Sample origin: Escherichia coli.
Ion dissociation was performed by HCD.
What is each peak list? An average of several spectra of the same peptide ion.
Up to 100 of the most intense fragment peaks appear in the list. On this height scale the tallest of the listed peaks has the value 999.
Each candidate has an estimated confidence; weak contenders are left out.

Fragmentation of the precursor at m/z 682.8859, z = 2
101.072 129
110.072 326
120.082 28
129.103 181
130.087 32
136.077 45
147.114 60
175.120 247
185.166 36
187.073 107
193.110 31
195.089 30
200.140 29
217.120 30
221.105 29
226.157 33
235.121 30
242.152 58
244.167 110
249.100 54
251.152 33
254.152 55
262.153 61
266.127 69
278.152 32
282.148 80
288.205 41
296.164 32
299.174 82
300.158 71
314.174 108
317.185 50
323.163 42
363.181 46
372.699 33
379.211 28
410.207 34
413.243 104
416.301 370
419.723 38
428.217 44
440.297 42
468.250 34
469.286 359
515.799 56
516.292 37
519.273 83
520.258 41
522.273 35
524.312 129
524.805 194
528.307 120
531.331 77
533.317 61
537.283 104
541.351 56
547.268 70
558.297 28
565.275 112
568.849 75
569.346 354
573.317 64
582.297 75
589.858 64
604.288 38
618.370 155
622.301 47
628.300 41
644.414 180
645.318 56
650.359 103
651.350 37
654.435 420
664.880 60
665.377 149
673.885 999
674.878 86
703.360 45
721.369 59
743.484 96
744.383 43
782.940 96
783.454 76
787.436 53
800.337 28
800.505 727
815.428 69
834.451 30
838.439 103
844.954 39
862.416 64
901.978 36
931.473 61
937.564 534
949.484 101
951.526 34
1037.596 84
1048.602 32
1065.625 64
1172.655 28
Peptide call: EGLQHGVLDKLR 99%
Molecular formula: C59H101N19O18
Monoisotopic mass: 1363.7572 Da
Intensity explained: 60%
Protein match: Probable DNA endonuclease SmrA (smrA, P76053)
Species: Escherichia coli
Stretches of unproven order: none
Peak identities:
101.072  immonium Q
110.072  immonium H
175.120  y1
187.073  b2
195.089  internal HG
242.152  internal LQ
266.127  internal QH
282.148  b3-H2O
288.205  y2
299.174  internal GLQ
300.158  b3
379.211  internal LQH
410.207  b4-H2O
416.301  y3
428.217  b4
469.286  y8++
524.312  y9-H2O++
524.805  y9-NH3++
531.331  y4
533.317  y9++
537.283  a5
547.268  b5-H2O
565.275  b5
589.858  y10++
604.288  b6-H2O
618.370  y11++
622.301  b6
644.414  y5
673.885  precursor-H2O++
703.360  b7-H2O
721.369  b7
743.484  y6
800.505  y7
834.451  b8
931.473  b9-H2O
937.564  y8
949.484  b9
1048.602  y9-NH3
1065.625  y9
1172.655  b11-H2O